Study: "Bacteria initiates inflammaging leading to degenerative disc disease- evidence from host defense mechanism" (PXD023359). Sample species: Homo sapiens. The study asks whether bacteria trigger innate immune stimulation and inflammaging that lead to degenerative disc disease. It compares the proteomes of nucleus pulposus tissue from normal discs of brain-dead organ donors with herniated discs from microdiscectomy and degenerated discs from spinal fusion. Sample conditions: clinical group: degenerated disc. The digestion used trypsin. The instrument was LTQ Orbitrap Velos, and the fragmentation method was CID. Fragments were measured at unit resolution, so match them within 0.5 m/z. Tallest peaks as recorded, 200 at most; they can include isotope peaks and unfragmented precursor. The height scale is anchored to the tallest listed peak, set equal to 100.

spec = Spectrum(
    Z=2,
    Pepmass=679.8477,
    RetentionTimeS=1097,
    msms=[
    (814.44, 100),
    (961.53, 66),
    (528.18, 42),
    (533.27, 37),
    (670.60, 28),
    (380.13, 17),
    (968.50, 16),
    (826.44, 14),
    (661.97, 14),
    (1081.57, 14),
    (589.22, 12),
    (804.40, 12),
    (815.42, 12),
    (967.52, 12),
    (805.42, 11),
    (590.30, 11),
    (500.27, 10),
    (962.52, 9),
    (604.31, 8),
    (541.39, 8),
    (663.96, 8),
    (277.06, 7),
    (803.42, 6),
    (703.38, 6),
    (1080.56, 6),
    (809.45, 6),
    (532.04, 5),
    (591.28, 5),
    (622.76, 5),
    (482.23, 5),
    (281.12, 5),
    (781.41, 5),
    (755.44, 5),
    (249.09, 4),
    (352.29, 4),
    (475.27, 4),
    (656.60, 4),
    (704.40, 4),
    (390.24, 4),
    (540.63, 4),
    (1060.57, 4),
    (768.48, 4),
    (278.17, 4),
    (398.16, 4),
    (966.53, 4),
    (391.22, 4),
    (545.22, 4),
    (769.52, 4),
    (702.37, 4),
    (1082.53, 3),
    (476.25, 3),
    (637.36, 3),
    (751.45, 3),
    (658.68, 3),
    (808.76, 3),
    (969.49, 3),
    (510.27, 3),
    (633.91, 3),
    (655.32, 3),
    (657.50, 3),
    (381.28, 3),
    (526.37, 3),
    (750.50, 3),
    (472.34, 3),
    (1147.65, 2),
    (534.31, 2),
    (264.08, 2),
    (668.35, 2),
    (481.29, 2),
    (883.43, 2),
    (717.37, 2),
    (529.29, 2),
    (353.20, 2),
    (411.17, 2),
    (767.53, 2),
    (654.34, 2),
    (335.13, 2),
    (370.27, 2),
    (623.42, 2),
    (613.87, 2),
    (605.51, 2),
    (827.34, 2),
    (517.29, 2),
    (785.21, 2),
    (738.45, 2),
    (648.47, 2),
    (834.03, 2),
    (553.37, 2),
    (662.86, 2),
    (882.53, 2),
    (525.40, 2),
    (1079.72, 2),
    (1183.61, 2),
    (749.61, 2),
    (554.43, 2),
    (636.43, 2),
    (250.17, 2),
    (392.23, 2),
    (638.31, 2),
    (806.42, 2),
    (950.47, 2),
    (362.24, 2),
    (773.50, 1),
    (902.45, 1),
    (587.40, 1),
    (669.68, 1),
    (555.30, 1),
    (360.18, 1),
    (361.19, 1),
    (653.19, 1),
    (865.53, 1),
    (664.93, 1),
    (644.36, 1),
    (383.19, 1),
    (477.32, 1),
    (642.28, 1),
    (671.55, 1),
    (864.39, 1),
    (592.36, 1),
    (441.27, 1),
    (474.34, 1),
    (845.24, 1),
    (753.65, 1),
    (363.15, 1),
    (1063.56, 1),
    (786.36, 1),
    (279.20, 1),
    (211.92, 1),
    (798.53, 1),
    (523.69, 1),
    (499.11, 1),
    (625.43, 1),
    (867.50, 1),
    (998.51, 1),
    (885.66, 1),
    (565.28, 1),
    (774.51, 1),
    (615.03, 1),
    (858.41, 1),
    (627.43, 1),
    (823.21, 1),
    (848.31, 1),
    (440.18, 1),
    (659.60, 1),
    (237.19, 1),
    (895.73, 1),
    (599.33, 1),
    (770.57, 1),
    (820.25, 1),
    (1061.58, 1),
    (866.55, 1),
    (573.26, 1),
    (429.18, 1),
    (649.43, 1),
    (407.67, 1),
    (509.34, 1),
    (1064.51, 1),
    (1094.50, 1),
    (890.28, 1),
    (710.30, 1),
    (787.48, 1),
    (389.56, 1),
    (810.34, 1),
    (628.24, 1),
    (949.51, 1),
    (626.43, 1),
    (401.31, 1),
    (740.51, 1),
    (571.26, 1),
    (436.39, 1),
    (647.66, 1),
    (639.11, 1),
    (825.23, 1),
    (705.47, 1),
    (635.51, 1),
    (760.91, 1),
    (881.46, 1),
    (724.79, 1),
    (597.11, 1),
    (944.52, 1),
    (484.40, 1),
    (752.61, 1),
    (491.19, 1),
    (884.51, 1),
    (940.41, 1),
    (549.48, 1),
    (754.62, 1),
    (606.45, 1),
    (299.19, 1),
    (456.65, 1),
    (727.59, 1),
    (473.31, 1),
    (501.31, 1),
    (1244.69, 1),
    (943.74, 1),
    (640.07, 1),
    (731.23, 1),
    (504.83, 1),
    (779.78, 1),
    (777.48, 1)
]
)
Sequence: [+57.0215]-GPSVFPLAPC[+71.0371]SR
Est. probability: 0.80
Observed mass: 1357.681 Da
Fragment ions:
533.27: y4
604.31: y5
717.37: y6
814.44: y7
961.53: y8
481.29: y8++
1060.57: y9
1147.65: y10
398.16: b4
545.22: b5
755.44: b7
826.44: b8
281.12: b3-H2O
380.13: b4-H2O
370.27: a4
670.60: parent-H2O++
381.28: b4-H2O isotope
534.31: y4 isotope
815.42: y7 isotope
827.34: b8 isotope
962.52: y8 isotope
1061.58: y9 isotope